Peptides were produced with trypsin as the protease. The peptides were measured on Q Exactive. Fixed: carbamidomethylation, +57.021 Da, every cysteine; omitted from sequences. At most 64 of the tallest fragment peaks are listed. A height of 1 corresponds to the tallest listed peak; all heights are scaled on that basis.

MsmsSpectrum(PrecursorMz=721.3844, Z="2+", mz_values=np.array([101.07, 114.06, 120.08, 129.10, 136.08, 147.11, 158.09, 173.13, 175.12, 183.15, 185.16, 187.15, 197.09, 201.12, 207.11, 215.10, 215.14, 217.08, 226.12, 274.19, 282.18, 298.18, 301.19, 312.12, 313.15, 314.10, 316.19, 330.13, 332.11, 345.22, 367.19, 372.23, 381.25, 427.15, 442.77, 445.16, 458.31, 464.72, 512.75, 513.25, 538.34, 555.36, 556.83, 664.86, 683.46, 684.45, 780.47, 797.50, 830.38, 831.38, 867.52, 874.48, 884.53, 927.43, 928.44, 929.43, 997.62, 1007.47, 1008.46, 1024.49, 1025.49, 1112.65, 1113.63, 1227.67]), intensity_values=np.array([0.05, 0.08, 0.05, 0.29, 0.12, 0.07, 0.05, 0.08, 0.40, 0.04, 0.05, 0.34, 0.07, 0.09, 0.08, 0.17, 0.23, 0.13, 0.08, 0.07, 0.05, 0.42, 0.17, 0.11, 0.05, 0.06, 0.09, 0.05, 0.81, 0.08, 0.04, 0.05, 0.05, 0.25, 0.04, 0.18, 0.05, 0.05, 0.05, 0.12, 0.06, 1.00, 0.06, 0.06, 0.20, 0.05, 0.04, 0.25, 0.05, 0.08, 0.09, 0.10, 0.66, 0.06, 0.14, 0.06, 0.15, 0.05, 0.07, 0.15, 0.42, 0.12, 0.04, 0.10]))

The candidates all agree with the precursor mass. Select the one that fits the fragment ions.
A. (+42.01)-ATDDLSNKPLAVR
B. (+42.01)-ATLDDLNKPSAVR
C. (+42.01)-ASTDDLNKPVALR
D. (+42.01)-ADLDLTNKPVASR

Candidate A. Matched b and y ions: 18 for A, 9 for B, 7 for C and 3 for D.

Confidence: near certain
Annotation: 555.36 = y5, 332.11 = TDD internal, 884.53 = y8, 175.12 = y1, 427.15 = b4-H2O, 797.50 = y7, 683.46 = y6, 445.16 = b4, 215.10 = b2, 997.62 = y9, 217.08 = TD internal, 1112.65 = y10, 312.12 = b3-H2O, 1227.67 = y11, 867.52 = y8-NH3, 201.12 = LS internal, 345.22 = y3, 114.06 = b1, 173.13 = LS-CO internal, 197.09 = b2-H2O, 274.19 = y2, 538.34 = y5-NH3, 664.86 = y12²⁺, 556.83 = y10²⁺, 314.10 = TDD-H2O internal, 458.31 = y4, 282.18 = PLA internal, 330.13 = b3, 158.09 = y1-NH3, 381.25 = PLAV internal, 780.47 = y7-NH3, 442.77 = y8²⁺